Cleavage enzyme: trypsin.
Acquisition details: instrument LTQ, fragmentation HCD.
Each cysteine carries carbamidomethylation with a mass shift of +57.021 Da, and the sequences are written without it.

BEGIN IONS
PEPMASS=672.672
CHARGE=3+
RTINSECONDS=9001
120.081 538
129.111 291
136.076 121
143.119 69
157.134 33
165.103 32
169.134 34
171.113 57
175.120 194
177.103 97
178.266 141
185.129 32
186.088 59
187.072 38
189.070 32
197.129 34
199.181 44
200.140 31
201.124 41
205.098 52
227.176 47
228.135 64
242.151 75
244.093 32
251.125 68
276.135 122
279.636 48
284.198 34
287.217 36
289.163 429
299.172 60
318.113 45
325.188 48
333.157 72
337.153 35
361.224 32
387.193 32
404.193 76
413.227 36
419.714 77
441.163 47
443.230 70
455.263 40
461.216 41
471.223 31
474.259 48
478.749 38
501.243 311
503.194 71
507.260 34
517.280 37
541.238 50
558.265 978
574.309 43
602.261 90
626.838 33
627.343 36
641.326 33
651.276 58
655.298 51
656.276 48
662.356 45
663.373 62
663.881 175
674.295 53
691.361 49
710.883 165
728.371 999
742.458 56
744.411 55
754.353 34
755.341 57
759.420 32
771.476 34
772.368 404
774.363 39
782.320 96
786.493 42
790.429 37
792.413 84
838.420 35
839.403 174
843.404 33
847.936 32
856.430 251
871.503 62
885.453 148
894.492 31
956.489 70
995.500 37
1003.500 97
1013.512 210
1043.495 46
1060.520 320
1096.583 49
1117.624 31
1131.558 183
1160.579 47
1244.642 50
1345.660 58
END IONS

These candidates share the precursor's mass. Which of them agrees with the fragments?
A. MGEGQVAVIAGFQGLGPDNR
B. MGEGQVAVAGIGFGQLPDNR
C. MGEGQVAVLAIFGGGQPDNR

A; MGEGQVAVIAGFQGLGPDNR. Tally of matched b and y ions: 23 for A, 14 for B and 15 for C.

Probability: 0.99
Identified fragments: 175.12 (y(1)), 289.16 (y(2)), 404.19 (y(3)), 501.24 (y(4)), 251.13 (y(4)^2), 558.27 (y(5)), 279.64 (y(5)^2), 728.37 (y(7)), 856.43 (y(8)), 1003.50 (y(9)), 1060.52 (y(10)), 1131.56 (y(11)), 1244.64 (y(12)), 189.07 (b(2)), 318.11 (b(3)), 503.19 (b(5)), 602.26 (b(6)), 772.37 (b(8)), 885.45 (b(9)), 956.49 (b(10)), 1013.51 (b(11)), 1160.58 (b(12)), 1345.66 (b(14)), 541.24 (y(5)-17), 838.42 (y(8)-18), 839.40 (y(8)-17), 419.71 (y(8)-18^2), 1043.50 (y(10)-17), 656.28 (b(7)-17), 754.35 (b(8)-18), 755.34 (b(8)-17), 995.50 (b(11)-18), 143.12 (VA-28 internal), 157.13 (IA-28 internal), 171.11 (VA internal), 177.10 (GF-28 internal), 185.13 (IA internal), 186.09 (GQ internal), 187.07 (GE internal), 200.14 (QV-28 internal), 205.10 (GF internal), 228.14 (QV internal), 242.15 (IAG internal), 244.09 (GEG internal), 276.14 (FQ internal), 284.20 (AVI internal), 299.17 (QVA internal), 325.19 (GLGP internal), 333.16 (GFQ internal), 120.08 (F immonium)